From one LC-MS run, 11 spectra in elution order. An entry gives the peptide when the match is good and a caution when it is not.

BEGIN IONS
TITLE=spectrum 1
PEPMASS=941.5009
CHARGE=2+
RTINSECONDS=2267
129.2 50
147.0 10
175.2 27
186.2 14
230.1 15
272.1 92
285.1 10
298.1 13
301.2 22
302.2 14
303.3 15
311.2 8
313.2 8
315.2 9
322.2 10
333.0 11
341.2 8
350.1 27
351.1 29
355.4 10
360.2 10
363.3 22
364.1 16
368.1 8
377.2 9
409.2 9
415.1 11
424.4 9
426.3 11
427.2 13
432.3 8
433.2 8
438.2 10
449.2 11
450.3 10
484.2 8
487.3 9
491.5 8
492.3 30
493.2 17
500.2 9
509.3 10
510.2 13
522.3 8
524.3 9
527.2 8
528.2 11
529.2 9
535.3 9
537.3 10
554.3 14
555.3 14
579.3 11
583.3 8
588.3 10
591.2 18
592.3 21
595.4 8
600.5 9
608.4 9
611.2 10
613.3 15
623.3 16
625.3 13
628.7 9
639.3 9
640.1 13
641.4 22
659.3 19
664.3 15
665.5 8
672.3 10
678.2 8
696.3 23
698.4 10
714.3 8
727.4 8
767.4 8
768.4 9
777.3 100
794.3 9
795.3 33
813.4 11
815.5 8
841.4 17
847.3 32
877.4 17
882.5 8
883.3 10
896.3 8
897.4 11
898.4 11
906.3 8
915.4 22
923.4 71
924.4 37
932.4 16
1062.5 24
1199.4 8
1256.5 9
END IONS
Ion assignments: {"y1": 175.2, "y3": 303.3, "y4": 432.3, "y6": 588.3, "y7": 659.3, "y9": 915.4, "y10": 1062.5, "y11": 1199.4, "y11++": 600.5, "y12": 1256.5, "y13++": 664.3, "y15++": 777.3, "b4": 426.3, "b5": 555.3, "b9++": 484.2, "y3-H2O": 285.1, "y4-NH3": 415.1, "b3-H2O": 311.2, "b4-NH3": 409.2, "b5-H2O": 537.3, "b6-H2O": 608.4, "a3": 301.2, "a5": 527.2, "parent-H2O++": 932.4}
Candidates:
  VTKPEAGHFAK(+57.02)AGVEAGR	leaning, 75%

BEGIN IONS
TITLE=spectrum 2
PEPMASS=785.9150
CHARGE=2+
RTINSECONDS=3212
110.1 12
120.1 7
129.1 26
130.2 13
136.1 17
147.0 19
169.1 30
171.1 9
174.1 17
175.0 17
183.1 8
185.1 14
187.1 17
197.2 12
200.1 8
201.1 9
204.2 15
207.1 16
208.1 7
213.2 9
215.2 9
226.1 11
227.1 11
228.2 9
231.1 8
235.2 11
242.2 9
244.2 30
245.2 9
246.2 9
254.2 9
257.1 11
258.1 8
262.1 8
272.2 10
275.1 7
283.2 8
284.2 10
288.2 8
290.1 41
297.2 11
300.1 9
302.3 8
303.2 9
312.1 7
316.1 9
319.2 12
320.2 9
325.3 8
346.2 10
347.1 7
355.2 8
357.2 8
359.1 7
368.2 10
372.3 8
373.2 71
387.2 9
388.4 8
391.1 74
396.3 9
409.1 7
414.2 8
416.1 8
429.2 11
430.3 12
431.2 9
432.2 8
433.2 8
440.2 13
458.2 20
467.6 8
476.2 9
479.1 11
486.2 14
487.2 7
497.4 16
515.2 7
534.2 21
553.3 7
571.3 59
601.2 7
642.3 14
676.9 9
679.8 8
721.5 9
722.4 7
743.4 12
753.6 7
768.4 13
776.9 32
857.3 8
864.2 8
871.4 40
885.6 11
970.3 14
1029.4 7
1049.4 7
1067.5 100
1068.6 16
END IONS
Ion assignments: {"y1": 147.0, "y2": 204.2, "y3": 275.1, "y4": 346.2, "y6": 571.3, "y7": 642.3, "y8": 743.4, "y8++": 372.3, "y10": 871.4, "y11": 970.3, "y12": 1067.5, "y12++": 534.2, "b2": 290.1, "b3": 391.1, "b5": 601.2, "y3-H2O": 257.1, "y6-H2O": 553.3, "b3-H2O": 373.2, "a2": 262.1, "a4": 476.2, "b4-H2O or y11++": 486.2, "parent-H2O++": 776.9, "y12 isotope": 1068.6}
Candidates:
  AW(+31.99)TIPVGATAPQAAGK	fairly confident, 90%
Modified residues: dioxidation on W2
Chemical formula: C70H111N19O22
Calculated mass: 1569.8151 Da
Share of listed intensity explained: 43%

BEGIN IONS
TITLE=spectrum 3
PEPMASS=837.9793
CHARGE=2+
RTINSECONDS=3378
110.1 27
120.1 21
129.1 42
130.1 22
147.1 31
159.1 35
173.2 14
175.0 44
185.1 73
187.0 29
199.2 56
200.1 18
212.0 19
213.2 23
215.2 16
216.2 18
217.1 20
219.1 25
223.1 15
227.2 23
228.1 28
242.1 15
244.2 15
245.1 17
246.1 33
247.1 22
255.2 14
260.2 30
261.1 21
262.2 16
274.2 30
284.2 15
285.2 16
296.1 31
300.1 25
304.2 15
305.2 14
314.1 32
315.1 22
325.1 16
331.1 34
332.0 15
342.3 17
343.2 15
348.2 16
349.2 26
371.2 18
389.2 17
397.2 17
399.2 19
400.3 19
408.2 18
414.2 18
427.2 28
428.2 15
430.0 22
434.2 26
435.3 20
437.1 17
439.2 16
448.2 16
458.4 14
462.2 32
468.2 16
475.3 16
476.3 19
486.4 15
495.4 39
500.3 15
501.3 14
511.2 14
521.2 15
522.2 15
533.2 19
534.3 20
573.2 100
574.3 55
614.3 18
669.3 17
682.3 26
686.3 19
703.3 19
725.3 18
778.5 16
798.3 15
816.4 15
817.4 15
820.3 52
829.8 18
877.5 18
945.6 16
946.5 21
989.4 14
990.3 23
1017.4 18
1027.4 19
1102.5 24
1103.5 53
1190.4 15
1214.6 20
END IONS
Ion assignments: -
Candidates: unidentified

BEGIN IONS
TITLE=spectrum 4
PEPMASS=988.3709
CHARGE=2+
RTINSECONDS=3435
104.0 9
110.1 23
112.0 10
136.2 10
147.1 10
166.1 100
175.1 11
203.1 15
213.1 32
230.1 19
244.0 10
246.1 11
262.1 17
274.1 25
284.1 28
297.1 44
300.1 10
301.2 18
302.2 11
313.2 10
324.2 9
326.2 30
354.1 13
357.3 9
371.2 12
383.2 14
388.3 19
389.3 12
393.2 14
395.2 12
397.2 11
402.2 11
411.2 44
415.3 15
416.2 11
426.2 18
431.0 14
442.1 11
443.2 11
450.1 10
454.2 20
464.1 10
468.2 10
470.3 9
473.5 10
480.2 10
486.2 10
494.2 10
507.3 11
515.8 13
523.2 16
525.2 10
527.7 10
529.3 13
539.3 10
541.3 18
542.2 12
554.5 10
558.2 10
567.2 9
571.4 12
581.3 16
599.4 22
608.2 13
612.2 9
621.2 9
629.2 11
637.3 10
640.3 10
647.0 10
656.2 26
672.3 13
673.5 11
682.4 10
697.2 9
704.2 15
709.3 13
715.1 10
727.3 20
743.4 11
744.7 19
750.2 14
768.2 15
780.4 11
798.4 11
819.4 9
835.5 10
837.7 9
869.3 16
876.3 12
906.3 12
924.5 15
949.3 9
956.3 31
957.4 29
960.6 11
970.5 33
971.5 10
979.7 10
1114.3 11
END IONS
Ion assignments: {"y1": 166.1, "y2": 297.1, "y3": 354.1, "y4": 411.2, "y5": 542.2, "y9": 876.3, "b2": 203.1, "b3": 274.1, "b4": 371.2, "b5": 486.2, "b8": 727.3, "b9": 798.4, "y4-H2O": 393.2, "b5-H2O": 468.2, "b8-H2O": 709.3, "b9-H2O": 780.4, "a2": 175.1, "a3": 246.1, "b6 or y6": 599.4, "y7 or b7": 656.2}
Candidates:
  SDAPDLGAAGGMGGM(+31.99)GGMGGMM(+15.99)	tentative, 55%
  SDAPDLGAAGGM(+31.99)GGMGGMGGMM(+15.99)	doubtful, 20%
  SDAPDLGAAGGMGGMGGM(+31.99)GGMM(+15.99)	doubtful, 5%
The site of the modification is ambiguous.

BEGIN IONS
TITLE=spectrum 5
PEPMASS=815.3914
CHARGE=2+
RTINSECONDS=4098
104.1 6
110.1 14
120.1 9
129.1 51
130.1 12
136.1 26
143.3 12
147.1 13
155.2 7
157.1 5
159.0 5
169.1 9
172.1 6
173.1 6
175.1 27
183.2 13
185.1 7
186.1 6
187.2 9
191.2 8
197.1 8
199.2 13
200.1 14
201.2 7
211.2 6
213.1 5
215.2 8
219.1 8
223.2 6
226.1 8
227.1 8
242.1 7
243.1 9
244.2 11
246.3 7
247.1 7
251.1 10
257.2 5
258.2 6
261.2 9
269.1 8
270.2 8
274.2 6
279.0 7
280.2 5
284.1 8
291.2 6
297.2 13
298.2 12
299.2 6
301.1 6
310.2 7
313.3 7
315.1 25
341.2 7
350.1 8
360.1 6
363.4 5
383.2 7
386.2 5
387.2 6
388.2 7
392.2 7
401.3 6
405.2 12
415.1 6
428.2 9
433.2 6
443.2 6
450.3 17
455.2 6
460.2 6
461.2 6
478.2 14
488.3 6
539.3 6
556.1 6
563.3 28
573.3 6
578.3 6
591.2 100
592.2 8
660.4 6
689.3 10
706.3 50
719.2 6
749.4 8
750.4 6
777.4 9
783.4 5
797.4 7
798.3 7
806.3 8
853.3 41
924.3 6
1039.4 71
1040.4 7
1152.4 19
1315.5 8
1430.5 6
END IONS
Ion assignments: {"y1": 175.1, "y2": 274.2, "y3": 405.2, "y6": 706.3, "y7": 853.3, "y8": 1039.4, "y9": 1152.4, "b2": 200.1, "b3": 315.1, "b4": 478.2, "b6": 777.4, "b7": 924.3, "y1-H2O": 157.1, "y2-NH3": 257.2, "y3-H2O": 387.2, "y3-NH3": 388.2, "y6-NH3": 689.3, "b2-NH3": 183.2, "b3-H2O": 297.2, "b4-H2O": 460.2, "a2": 172.1, "a4": 450.3, "a5": 563.3, "y5 or b5": 591.2, "parent-H2O++": 806.3, "imm. M": 104.1, "imm. F": 120.1, "imm. Y": 136.1, "imm. W": 159.0, "y8 isotope": 1040.4}
Candidates:
  KADYIWFN(+0.98)GEMVR	tentative, 60%

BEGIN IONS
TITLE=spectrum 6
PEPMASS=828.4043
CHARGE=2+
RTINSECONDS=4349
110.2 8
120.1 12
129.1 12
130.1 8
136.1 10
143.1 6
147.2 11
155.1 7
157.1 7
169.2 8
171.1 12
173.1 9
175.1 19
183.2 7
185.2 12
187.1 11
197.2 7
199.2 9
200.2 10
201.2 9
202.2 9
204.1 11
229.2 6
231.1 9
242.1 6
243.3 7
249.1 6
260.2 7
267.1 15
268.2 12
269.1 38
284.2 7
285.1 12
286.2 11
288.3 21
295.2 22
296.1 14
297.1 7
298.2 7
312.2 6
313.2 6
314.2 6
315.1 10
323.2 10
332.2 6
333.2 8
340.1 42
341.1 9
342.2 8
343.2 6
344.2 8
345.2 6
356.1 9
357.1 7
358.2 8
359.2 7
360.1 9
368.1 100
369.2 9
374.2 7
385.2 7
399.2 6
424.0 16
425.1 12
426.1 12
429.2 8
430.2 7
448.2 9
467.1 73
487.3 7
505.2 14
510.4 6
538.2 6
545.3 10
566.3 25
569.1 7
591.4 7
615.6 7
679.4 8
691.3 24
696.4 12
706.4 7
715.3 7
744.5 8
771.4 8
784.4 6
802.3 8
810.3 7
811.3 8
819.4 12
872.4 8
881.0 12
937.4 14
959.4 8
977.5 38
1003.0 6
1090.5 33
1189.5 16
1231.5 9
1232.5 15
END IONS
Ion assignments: -
Candidates: none found

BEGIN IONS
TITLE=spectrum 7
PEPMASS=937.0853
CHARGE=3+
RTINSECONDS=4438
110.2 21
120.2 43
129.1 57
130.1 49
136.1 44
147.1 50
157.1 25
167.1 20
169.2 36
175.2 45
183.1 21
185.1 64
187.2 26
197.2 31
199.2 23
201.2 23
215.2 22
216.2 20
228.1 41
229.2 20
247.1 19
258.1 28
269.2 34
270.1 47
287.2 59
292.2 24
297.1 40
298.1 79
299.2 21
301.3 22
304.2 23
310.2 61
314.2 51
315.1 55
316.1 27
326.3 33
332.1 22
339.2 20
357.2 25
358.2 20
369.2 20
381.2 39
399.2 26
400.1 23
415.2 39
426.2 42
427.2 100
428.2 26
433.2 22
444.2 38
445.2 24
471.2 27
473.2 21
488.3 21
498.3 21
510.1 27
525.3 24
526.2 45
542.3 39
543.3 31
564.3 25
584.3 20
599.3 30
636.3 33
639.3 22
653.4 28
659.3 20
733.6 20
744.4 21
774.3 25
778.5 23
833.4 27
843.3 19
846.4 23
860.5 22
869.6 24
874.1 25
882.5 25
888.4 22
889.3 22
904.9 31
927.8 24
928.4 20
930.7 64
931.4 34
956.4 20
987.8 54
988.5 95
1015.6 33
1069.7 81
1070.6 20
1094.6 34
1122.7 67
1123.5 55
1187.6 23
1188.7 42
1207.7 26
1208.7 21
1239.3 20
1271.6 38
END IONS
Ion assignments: {"y1": 147.1, "y2": 310.2, "y3": 381.2, "y4": 510.1, "y5": 639.3, "y7": 869.6, "y14++": 860.5, "y17++": 987.8, "y17+++": 659.3, "y18++": 1069.7, "b2": 315.1, "b3": 444.2, "b7": 931.4, "y1-H2O": 129.1, "y2-H2O": 292.2, "b4-H2O": 525.3, "a2": 287.2, "parent-H2O+++": 930.7, "imm. Y": 136.1}
Candidates:
  QWEVQYPTGYDEDGRDMVEEAYK isolated at M+1	fairly confident, 90%
Modified residues: none
Chemical formula: C123H174N30O44S
Calculated mass: 2807.2021 Da
Share of listed intensity explained: 24%

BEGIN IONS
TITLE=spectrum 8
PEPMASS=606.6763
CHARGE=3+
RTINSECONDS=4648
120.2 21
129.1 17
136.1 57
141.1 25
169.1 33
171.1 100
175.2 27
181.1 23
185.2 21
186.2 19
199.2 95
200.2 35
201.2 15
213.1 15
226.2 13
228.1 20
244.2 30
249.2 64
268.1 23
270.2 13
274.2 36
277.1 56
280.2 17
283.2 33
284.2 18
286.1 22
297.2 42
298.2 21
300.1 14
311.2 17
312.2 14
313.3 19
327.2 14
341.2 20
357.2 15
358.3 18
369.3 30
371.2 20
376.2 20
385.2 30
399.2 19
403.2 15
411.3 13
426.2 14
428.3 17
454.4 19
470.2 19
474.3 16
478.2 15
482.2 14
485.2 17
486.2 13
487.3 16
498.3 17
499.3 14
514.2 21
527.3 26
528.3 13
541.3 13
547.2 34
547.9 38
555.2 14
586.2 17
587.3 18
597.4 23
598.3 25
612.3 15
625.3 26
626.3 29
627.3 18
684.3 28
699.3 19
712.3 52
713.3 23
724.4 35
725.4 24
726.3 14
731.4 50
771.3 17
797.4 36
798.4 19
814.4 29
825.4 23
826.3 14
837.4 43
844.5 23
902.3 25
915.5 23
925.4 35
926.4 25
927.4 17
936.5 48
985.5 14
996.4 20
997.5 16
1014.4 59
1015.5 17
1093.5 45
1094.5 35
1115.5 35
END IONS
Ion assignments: {"y1": 175.2, "y2": 274.2, "y3": 403.2, "y4": 474.3, "y5": 587.3, "y6": 684.3, "y7": 797.4, "y8": 925.4, "y9": 996.4, "y10": 1093.5, "y10++": 547.2, "y12++": 625.3, "b2": 199.2, "b3": 270.2, "b4": 385.2, "b5": 498.3, "b7": 626.3, "b2-H2O": 181.1, "a2": 171.1, "y7 isotope": 798.4, "y8 isotope": 926.4, "y10 isotope": 1094.5}
Candidates:
  VVADIAGVPAQIN(-17.03)IAEVR	leaning, 70%

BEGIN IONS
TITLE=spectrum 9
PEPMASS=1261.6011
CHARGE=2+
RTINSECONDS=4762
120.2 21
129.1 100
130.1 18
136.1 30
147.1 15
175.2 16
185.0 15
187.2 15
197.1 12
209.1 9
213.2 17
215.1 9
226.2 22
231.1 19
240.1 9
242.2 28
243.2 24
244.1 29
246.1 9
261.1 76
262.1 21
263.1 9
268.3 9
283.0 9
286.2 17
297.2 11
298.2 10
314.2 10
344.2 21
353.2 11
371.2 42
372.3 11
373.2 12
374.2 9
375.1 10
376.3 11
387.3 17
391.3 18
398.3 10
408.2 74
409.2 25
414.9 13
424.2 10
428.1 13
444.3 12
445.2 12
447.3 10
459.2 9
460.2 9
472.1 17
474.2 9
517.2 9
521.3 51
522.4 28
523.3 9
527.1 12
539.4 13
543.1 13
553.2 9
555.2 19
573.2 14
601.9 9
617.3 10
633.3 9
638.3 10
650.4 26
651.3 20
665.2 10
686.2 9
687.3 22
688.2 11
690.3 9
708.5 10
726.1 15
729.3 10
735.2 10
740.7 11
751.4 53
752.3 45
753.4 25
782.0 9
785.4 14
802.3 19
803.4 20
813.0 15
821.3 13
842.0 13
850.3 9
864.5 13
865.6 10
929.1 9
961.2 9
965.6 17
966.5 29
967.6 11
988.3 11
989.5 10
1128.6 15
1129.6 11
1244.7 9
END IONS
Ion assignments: {"y1": 147.1, "y2": 261.1, "y3": 408.2, "y4": 521.3, "y5": 650.4, "y6": 751.4, "y7": 864.5, "y8": 965.6, "y9": 1128.6, "b2": 242.2, "b3": 371.2, "b4": 472.1, "b5": 573.2, "b6": 687.3, "b7": 802.3, "y1-H2O": 129.1, "y5-NH3": 633.3, "b3-H2O": 353.2, "b7-NH3": 785.4, "a4": 444.3, "imm. F": 120.2, "imm. Y": 136.1, "b3 isotope": 372.3, "y3 isotope": 409.2, "b6 isotope": 688.2, "y9 isotope": 1129.6}
Candidates:
  LKETTNN(+0.98)GQEDYYTITELFNK	fairly confident, 90%
  LKETTN(+0.98)NGQEDYYTITELFNK	doubtful, 10%
The site of the modification is ambiguous.
Modified residues: deamidation on N7
Chemical formula: C111H168N26O41
Calculated mass: 2521.1860 Da
Share of listed intensity explained: 42%

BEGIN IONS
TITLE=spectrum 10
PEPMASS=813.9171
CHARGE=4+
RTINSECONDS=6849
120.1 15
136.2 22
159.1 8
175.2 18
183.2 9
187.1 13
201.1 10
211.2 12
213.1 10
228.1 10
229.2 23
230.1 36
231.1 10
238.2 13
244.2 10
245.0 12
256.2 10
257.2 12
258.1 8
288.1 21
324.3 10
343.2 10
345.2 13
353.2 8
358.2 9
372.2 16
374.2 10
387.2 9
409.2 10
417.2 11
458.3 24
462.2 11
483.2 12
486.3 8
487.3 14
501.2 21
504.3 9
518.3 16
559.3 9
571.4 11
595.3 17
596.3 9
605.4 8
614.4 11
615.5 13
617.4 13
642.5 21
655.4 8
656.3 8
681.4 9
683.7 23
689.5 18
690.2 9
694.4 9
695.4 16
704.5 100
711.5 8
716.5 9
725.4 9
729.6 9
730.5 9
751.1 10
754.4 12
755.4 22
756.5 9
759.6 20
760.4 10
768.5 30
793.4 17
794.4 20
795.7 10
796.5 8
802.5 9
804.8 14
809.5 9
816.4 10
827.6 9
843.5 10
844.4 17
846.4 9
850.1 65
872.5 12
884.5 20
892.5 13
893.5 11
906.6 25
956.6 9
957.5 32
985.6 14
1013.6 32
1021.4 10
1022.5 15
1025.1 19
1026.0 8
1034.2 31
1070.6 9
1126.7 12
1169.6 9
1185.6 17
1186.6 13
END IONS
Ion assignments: {"y1": 175.2, "y2": 288.1, "y3": 417.2, "y12++": 704.5, "y15++": 906.6, "y17++": 985.6, "y18++": 1034.2, "b3": 374.2, "b4": 487.3, "b7": 844.4, "b8": 957.5, "b9": 1070.6, "b10": 1185.6, "a7": 816.4, "b14-H2O++ or y13++": 768.5, "y14++ or b15-H2O++": 850.1, "b10 isotope": 1186.6}
Candidates:
  YPLLLDELLDPGTLYQPTATDAYRDELR isolated at M+1	confident, 99%
Modified residues: none
Chemical formula: C147H227N35O48
Calculated mass: 3250.6398 Da
Share of listed intensity explained: 29%

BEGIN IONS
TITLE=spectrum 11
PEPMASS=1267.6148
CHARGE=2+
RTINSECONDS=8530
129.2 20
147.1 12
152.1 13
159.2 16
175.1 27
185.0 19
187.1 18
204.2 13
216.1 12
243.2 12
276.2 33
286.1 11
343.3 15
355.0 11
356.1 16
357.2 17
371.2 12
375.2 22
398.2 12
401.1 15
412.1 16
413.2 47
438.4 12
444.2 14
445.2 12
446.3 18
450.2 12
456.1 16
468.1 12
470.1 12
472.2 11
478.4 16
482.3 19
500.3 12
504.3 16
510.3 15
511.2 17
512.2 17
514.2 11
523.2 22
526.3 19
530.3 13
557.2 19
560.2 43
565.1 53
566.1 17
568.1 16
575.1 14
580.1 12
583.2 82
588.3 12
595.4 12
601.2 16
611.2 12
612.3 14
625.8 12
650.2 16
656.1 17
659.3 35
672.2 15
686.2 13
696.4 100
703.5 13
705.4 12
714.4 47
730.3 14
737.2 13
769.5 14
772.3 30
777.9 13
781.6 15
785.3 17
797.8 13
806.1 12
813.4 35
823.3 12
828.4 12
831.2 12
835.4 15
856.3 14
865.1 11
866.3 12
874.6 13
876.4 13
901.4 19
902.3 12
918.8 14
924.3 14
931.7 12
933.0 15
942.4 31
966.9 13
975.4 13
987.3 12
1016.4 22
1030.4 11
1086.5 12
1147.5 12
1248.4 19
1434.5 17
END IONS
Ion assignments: {"y1": 175.1, "y2": 276.2, "y3": 375.2, "y4": 446.3, "y5": 560.2, "y6": 659.3, "y7": 772.3, "y8": 901.4, "y9": 1016.4, "y10": 1147.5, "y13": 1434.5, "b3": 356.1, "b4": 413.2, "b5": 500.3, "b6": 601.2, "b7": 714.4, "b8": 813.4, "b9": 942.4, "y3-H2O": 357.2, "b5-H2O": 482.3, "b6-H2O": 583.2, "b7-H2O": 696.4, "b9-H2O": 924.3, "a5": 472.2, "a7": 686.2, "a8": 785.3, "y8 isotope": 902.3}
Candidates:
  (+42.01)-VDVGSTLVESAGETMDEIVNAVTR	fairly confident, 90%
Modified residues: acetylation on the N-terminus
Chemical formula: C105H176N28O42S
Calculated mass: 2533.2218 Da
Share of listed intensity explained: 42%

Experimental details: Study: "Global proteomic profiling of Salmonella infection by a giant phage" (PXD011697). Sample source (organism): Salmonella phage SPN3US. Experimental condition: material: cells; medium: M9CA medium with glucose. The proteins underwent trypsin digestion. Measured on Orbitrap Fusion Lumos. Fragment masses are of low resolution, good to about 0.5 m/z.